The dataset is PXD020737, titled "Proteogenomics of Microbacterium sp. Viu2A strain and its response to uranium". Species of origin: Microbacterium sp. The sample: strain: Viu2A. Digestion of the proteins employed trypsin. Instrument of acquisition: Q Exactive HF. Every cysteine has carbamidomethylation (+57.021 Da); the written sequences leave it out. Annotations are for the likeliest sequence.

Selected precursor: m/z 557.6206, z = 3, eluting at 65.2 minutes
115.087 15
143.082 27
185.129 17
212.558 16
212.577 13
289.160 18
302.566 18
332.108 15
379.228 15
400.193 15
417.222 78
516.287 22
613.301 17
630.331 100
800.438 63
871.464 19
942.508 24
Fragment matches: y3 at 289.160; y4 at 417.222; y5 at 516.287; y6 at 630.331; y8 at 800.438; y9 at 871.464; y10 at 942.508; b2 at 143.082; y4-NH3 at 400.193; y6-NH3 at 613.301; a2 at 115.087; internal-AL at 185.129; internal-SED at 332.108
ID: AASEDAALAAGLNVQGGR (confidence 0.90)
Elemental formula: C68H115N23O26; Calculated mass: 1669.8384 Da; Error: +1.0 ppm; Bond coverage: 8 of 17; Measured neutral mass: 1669.840 Da